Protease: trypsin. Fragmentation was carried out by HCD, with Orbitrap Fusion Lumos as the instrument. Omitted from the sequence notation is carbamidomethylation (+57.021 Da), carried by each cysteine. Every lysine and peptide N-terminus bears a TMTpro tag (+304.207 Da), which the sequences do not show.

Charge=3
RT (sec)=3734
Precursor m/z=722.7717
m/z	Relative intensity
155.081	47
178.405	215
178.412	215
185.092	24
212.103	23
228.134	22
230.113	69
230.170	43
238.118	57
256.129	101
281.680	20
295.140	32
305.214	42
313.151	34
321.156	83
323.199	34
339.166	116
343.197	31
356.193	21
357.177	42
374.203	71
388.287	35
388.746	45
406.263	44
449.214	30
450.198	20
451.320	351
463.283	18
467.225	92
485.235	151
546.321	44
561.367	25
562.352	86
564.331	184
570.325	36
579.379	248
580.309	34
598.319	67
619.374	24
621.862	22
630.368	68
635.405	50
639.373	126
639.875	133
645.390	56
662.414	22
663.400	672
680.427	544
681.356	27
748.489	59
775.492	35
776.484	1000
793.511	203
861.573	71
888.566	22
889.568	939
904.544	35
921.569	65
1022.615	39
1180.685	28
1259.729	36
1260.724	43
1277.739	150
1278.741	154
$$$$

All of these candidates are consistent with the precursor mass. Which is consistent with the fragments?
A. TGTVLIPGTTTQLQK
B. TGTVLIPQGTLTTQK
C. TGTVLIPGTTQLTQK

The answer is C, TGTVLIPGTTQLTQK. Matching b and y ions: 13 for A, 12 for B and 15 for C.

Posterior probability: 99%
Assignments: 776.484 b5, 889.568 b6, 663.400 b4, 680.427 y3, 451.320 y1, 579.379 y2, 793.511 y4, 564.331 b3, 1278.741 y9 isotope, 485.235 internal PGTTQ, 1277.739 y9, 639.875 y9++ isotope, 639.373 y9++, 256.129 internal PGT, 562.352 y2-NH3, 861.573 a6, 230.113 internal TQ, 630.368 y9-H2O++, 598.319 internal PGTTQL, 921.569 y5, 748.489 a5, 238.118 internal PGT-H2O, 645.390 b4-H2O, 635.405 a4, 155.081 internal PG, 388.746 y4-NH3++, 406.263 b1, 546.321 b3-H2O, 1260.724 y9-NH3, 357.177 internal PGTT, 305.214 tag ion, 1022.615 y6, 1259.729 y9-H2O, 904.544 y5-NH3, 343.197 internal TQL, 1180.685 y8, 561.367 y2-H2O, 212.103 internal TQ-H2O, 662.414 y3-H2O, 281.680 y2-NH3++, 463.283 b2